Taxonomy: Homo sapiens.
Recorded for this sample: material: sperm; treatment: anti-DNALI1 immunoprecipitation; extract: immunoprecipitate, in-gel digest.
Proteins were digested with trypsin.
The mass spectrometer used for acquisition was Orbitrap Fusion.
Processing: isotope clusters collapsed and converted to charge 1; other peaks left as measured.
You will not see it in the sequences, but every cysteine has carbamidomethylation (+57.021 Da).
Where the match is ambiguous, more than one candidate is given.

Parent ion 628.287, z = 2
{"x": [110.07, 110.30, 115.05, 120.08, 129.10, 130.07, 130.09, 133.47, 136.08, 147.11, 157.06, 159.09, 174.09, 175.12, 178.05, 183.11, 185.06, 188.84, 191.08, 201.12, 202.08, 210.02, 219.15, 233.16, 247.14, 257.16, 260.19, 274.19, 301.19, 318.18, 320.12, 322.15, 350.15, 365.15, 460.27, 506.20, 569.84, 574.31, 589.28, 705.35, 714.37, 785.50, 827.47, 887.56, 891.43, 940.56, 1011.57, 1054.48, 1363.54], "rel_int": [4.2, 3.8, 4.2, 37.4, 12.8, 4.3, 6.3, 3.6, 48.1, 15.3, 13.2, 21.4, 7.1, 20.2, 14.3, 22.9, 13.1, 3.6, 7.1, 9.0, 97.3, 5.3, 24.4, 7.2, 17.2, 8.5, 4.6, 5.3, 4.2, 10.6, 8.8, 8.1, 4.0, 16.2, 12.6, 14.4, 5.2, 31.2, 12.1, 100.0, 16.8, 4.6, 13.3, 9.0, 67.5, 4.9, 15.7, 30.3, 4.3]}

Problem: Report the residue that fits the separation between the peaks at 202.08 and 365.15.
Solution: Observed 163.07, residue mass 163.06, matched to tyrosine (Y).

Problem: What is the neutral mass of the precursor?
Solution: The value is 1254.559 Da, the product of (m/z − 1.00728) and 2.

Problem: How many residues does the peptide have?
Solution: 9 residues in total.

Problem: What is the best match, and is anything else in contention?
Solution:
- SNYWMNWVR (confident, 99%)

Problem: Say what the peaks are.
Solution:
175.12	y1
274.19	y2
460.27	y3
574.31	y4
705.35	y5
891.43	y6
202.08	b2
365.15	b3
257.16	y2-NH3
185.06	b2-NH3
174.09	a2
350.15	internal YW
136.08	imm. Y
159.09	imm. W

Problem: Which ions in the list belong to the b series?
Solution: b2 and b3.

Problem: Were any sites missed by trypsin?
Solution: None were missed.

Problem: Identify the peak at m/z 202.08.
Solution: mz=202.08; ion=b2; description=the first 2 residues (SN), charge 1+